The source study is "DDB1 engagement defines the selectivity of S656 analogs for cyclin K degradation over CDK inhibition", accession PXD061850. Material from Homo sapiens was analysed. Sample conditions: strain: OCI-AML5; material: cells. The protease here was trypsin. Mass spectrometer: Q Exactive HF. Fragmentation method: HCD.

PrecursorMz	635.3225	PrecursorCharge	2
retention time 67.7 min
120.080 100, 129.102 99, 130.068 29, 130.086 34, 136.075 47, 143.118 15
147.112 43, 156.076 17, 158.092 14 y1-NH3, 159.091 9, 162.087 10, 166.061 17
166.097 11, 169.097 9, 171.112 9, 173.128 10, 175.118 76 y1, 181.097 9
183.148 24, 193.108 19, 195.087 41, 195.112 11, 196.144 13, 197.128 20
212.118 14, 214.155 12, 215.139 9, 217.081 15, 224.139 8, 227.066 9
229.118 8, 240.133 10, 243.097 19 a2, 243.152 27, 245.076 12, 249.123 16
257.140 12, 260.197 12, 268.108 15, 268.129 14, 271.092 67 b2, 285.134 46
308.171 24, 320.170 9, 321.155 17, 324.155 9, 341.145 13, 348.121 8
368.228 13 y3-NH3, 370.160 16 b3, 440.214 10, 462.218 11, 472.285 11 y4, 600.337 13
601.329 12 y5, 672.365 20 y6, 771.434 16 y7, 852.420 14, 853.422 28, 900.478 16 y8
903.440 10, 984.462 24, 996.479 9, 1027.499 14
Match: [Delta:H(2)C(2)]-EDVEVAESPLR
Estimated probability: 85%
Alternatives: none close
Modified residues: an acetaldehyde adduct on the N-terminus
Calculated mass: 1268.6248 Da
Bond coverage: 7 of 10
From protein: Nuclear pore complex protein Nup88 (NUP88, Q99567)
Position in protein: 510-520
Neutral mass: 1268.630 Da
Order taken from the database: E1-D2, S8-L10